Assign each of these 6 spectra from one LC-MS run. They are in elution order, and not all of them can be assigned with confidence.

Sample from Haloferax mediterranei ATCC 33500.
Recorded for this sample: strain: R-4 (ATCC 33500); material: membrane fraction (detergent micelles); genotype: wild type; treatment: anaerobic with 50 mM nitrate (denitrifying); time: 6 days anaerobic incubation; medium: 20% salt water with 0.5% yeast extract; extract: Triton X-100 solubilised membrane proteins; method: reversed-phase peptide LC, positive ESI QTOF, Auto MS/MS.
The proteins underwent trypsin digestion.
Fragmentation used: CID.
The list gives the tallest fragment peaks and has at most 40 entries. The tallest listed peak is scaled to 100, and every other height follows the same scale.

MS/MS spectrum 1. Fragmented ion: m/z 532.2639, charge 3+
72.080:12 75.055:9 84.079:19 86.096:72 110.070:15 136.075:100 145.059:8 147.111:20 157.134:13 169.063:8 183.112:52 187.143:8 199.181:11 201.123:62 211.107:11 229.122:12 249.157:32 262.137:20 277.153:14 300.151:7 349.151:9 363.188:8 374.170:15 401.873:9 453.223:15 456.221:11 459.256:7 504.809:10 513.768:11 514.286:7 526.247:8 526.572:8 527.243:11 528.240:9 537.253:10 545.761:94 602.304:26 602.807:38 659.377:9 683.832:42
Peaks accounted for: y1 at 147.111, y2 at 262.137, y3 at 363.188, y4 at 526.247, y7 2+ at 453.223, y9 2+ at 545.761, y10 2+ at 602.304, y10 3+ at 401.873, y11 2+ at 683.832, y11 3+ at 456.221, b2 at 229.122, y9-NH3 2+ at 537.253, b2-H2O at 211.107, b3-H2O at 374.170, a2 at 201.123, int(YI-CO) at 249.157, int(YI) at 277.153, immonium V at 72.080, immonium K-NH3 at 84.079, immonium L/I at 86.096, immonium H at 110.070, immonium Y at 136.075, y10 2+ iso1 at 602.807
What it could be:
1. EVYIGQHELYTDK [0.99]
Chemical formula: C72H107N17O24
Cleavages seen: 8 of 12
From protein: Copper-containing nitrite reductase (aniA, I3R6L2)
Measured neutral mass: 1593.770 Da
Order not shown by the fragments: E1-V2, G5-Q6, H7-L9

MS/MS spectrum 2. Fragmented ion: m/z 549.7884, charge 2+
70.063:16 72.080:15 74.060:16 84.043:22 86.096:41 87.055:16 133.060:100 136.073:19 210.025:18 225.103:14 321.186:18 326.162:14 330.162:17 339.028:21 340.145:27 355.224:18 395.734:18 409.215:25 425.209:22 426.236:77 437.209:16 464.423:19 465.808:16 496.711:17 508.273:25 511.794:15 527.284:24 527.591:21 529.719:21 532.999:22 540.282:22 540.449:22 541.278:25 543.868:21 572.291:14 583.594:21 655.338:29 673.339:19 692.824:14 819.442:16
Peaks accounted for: y1 at 133.060, y4 at 426.236, y5 at 527.284, b3 at 330.162, b5 at 572.291, b6 at 673.339, y4-NH3 at 409.215, b6-H2O at 655.338, precursor-NH3 2+ at 541.278, immonium P at 70.063, immonium V at 72.080, immonium T at 74.060, immonium E-H2O at 84.043, immonium L/I at 86.096, immonium N at 87.055
What it could be:
1. LDTLETPPVN [0.90]
Chemical formula: C48H79N11O18
Cleavages seen: 4 of 9
From protein: Oxidoreductase (HFX_2703, I3R821)
Measured neutral mass: 1097.562 Da
Order not shown by the fragments: L1-T3, L4-E5, P7-V9

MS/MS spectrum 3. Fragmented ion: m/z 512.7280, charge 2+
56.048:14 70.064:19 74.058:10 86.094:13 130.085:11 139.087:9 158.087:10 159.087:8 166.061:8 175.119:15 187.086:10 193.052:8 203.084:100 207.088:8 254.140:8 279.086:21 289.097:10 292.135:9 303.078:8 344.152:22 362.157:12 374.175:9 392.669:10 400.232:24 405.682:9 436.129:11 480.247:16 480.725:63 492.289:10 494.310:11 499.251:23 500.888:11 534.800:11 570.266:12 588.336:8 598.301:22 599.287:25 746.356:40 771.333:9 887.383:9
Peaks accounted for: y1 at 175.119, y4 at 599.287, y5 at 746.356, b2 at 279.086, precursor-CH4SO 2+ at 480.725
What it could be:
1. M[Oxidation]MFNYFR [0.50]
2. MM[Oxidation]FNYFR [0.45]
Same sequence; the site is what is uncertain.
From protein: NADH dehydrogenase, subunit CD (Ubiquinone) (nuoCD, I3R386)
Measured neutral mass: 1023.441 Da

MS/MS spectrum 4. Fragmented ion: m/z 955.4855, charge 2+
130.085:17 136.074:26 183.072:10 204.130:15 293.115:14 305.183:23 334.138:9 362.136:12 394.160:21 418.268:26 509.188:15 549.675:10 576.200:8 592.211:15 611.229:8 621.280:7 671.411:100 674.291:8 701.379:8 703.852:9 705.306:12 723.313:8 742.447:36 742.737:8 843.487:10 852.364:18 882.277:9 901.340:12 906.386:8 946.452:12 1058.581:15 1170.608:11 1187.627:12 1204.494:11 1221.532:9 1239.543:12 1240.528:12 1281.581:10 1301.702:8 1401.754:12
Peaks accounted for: y3 at 305.183, y4 at 418.268, y7 at 671.411, y8 at 742.447, y9 at 843.487, y11 at 1058.581, y12 at 1187.627, y14 at 1401.754, y14 2+ at 701.379, b4 at 509.188, b6 at 723.313, b7 at 852.364, b11 at 1239.543, y1-NH3 at 130.085, y12-NH3 at 1170.608, b3-H2O at 362.136, b6-H2O at 705.306, b11-H2O at 1221.532, precursor-H2O 2+ at 946.452, int(YE) at 293.115, int(TYE) at 394.160, immonium Y at 136.074
What it could be:
1. DTYETLENTTAPGVITGK [0.90]
Chemical formula: C82H132N20O32
Cleavages seen: 8 of 17
From protein: Glutamate dehydrogenase (gdhA1, I3R4R5)
Measured neutral mass: 1908.956 Da
Order not shown by the fragments: D1-E4, T5-L6, N8-T9, P12-V14, T16-K18

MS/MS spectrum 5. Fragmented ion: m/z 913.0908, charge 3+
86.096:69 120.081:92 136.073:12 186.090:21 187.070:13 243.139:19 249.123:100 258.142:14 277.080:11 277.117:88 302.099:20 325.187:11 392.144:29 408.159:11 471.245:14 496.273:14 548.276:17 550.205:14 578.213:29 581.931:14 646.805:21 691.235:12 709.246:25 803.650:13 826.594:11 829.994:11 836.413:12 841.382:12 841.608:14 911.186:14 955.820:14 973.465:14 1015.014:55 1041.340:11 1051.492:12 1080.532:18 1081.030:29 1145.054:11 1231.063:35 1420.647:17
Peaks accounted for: y12 at 1420.647, y18 2+ at 1015.014, y19 2+ at 1080.532, y20 2+ at 1145.054, y22 2+ at 1231.063, b2 at 277.117, b3 at 392.144, b5 at 578.213, b6 at 709.246, y2-H2O at 258.142, b6-H2O at 691.235, a2 at 249.123, int(GE) at 187.070, int(EDG) at 302.099, int(IDIE) at 471.245, int(PAVID) at 496.273, immonium L/I at 86.096, immonium F at 120.081, immonium Y at 136.073, y19 2+ iso1 at 1081.030
What it could be:
1. FEDGEMPAVIDIELEDGTTYHVEK [0.90]
Chemical formula: C120H181N27O44S
Cleavages seen: 6 of 23
From protein: 2-methylcitrate dehydratase (prpD, I3R9U2)
Measured neutral mass: 2736.251 Da
Order not shown by the fragments: F1-E2, P7-I12, E13-K24

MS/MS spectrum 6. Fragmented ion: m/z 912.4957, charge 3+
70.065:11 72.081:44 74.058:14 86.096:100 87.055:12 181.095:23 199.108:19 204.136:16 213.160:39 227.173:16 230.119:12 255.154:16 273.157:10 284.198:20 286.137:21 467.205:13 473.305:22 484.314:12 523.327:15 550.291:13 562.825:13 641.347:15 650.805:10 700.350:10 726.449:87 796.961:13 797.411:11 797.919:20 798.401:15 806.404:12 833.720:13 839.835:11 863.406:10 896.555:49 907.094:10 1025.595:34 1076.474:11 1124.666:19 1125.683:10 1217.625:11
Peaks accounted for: y2 at 204.136, y5 at 473.305, y8 at 726.449, y10 at 896.555, y11 at 1025.595, y12 at 1124.666, b2 at 213.160, b3 at 284.198, b6 at 641.347, y24-H2O 2+ at 1217.625, int(PT) at 199.108, int(SPT) at 286.137, immonium P at 70.065, immonium V at 72.081, immonium L/I at 86.096
What it could be:
1. VLADELTDQLDSPTLVEGLPGVGLVGK [0.90]
Chemical formula: C121H203N29O42
Cleavages seen: 9 of 26
From protein: 3-isopropylmalate dehydratase (HFX_1652, I3R548)
Measured neutral mass: 2734.465 Da
Order not shown by the fragments: V1-L2, D4-L6, T7-L15, G18-L19, P20-V22, G23-V25, G26-K27